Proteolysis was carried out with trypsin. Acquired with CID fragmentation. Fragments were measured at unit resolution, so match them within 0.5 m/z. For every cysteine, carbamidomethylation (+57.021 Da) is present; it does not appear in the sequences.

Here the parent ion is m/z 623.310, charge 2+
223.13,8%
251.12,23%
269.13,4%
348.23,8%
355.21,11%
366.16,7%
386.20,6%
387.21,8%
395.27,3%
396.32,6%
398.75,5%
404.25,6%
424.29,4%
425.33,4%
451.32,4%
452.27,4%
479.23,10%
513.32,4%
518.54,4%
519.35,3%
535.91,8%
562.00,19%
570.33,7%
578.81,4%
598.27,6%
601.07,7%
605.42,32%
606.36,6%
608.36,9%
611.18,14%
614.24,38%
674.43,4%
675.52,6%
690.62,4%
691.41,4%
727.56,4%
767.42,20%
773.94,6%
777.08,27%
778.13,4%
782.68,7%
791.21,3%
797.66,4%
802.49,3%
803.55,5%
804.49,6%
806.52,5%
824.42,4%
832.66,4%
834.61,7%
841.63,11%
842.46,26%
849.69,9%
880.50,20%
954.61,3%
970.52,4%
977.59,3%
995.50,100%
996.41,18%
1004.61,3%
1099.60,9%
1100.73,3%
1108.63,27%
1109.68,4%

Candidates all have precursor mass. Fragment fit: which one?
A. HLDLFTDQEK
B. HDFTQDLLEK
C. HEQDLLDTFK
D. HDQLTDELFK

A

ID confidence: firm
Annotated peaks: 404.25 [y3], 767.42 [y6], 880.50 [y7], 995.50 [y8], 1108.63 [y9], 251.12 [b2], 366.16 [b3], 479.23 [b4], 727.56 [b6], 842.46 [b7], 970.52 [b8], 1099.60 [b9], 386.20 [y3-H2O], 387.21 [y3-NH3], 977.59 [y8-H2O], 348.23 [b3-H2O], 608.36 [b5-H2O], 824.42 [b7-H2O], 223.13 [a2], 451.32 [a4], 614.24 [prec-H2O^2+], 996.41 [y8 isotope], 1100.73 [b9 isotope], 1109.68 [y9 isotope]